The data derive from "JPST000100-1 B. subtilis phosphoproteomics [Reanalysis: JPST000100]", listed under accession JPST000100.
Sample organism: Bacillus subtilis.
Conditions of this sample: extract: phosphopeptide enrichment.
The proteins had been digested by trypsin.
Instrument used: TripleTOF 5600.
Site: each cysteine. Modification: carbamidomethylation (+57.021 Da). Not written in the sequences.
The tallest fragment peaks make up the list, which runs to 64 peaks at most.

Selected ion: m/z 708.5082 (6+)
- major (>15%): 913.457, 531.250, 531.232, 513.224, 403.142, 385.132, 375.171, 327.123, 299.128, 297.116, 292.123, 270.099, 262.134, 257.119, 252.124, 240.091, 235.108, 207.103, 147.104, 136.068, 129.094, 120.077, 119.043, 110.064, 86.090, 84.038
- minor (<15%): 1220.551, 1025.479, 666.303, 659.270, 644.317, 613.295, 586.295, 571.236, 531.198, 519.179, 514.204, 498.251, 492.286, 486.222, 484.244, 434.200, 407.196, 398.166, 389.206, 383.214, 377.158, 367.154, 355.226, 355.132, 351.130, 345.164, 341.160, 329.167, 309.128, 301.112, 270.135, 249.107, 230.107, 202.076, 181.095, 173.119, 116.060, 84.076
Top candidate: STNSM(+15.99)INTGSAASIVYQQGAYYANGEFIQIHPTAIPGDDK - 0.60
Measured neutral mass: 4245.006 Da
Fragment ions:
- y5+, 531.23
- y6+, 644.32
- y9+, 913.46
- y5-H2O+, 513.22
- y5-H2O++, 257.12
- b5-H2O+, 519.18